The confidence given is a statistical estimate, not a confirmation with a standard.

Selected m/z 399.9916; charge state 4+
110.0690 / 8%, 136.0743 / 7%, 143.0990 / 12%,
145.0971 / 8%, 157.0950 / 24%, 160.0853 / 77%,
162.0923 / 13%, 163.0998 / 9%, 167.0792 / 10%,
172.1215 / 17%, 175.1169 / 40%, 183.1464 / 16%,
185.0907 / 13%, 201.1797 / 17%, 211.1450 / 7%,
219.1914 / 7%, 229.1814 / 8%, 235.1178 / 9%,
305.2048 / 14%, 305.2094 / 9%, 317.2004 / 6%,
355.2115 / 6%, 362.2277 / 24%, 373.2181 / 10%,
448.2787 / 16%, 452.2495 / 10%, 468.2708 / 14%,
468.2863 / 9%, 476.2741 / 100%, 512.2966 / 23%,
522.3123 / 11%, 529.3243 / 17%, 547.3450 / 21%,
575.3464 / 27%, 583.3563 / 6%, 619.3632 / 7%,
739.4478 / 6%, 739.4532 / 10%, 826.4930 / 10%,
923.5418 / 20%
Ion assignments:
  157.0950 internal PS-CO
  167.0792 internal PS-H2O
  175.1169 y1
  185.0907 internal PS
  211.1450 internal PL
  305.2094 intact tag
  362.2277 b1
  448.2787 a2
  476.2741 b2
  512.2966 y4-NH3
  529.3243 y4
  547.3450 a3
  575.3464 b3
  739.4532 y6
  826.4930 y7
  923.5418 y8
First choice: [+304.2054]-GNVVPSPLPTRR
Conf.: very high, 99%
PTMs: an iTRAQ 8-plex tag on the N-terminus
Molecular formula: C63[13C]7H121N22[15N]O19
Theoretical neutral mass: 1595.9414 Da
Explained intensity: 54%
Bond coverage: 8 of 11
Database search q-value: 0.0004
Source protein: Calcium-regulated heat stable protein 1 (Carhsp1, Q9CR86)
Measured neutral mass: 1595.937 Da

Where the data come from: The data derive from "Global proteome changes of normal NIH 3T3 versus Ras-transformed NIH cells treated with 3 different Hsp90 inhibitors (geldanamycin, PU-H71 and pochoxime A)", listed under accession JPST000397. The sample derives from Mus musculus. The sample: material: cultured fibroblast cells; time: 24 h treatment; medium: DMEM with 10% fetal bovine serum; mixed in run: normal NIH-3T3 and Ras-transformed NIH-3T3 cells treated with vehicle (DMSO), geldanamycin, PU-H71 or pochoxime A. Digestion protease: trypsin. Tandem mass spectra were obtained on TripleTOF 5600.